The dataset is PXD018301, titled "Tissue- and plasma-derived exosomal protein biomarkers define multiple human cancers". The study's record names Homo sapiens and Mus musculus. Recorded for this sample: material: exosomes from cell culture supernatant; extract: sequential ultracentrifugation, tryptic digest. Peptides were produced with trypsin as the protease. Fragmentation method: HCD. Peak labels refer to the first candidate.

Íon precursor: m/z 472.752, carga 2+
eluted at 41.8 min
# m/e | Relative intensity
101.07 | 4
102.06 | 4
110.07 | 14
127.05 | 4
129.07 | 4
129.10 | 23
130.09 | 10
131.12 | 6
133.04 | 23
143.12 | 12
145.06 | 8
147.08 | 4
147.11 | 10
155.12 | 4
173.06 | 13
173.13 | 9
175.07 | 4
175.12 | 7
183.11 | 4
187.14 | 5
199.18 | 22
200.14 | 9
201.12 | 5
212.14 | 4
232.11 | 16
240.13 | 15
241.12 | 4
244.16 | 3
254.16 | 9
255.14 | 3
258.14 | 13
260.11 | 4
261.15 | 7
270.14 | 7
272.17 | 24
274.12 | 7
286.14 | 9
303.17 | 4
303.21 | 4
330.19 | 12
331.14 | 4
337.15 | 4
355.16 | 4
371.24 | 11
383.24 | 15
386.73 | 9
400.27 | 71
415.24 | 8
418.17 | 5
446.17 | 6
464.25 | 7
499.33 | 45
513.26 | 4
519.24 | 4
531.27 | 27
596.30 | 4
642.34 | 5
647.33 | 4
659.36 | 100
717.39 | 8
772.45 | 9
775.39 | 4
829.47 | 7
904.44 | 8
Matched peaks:
  659.36 y5
  400.27 y3
  499.33 y4
  133.04 imm(C(cam))
  129.10 y1-H2O
  232.11 C[Carbamidomethyl]V-CO internal
  383.24 y3-NH3
  258.14 a3
  173.06 b2
  330.19 y5^2+
  147.11 y1
  130.09 y1-NH3
  254.16 PR internal
  386.73 y6^2+
  286.14 b3
  772.45 y6
  415.24 y7^2+
  145.06 a2
  274.12 LC[Carbamidomethyl] internal
  829.47 y7
  446.17 b4
  418.17 a4
  642.34 y5-NH3
  260.11 C[Carbamidomethyl]V internal
  513.26 C[Carbamidomethyl]VPR internal
  303.21 y2
  331.14 GLC[Carbamidomethyl] internal
Sequence: DGLC[Carbamidomethyl]VPRK [confident, 99%]
Calculated mass: 943.4909 Da
Intensity explained: 62%
Taxon: Homo sapiens
Measured neutral mass: 943.489 Da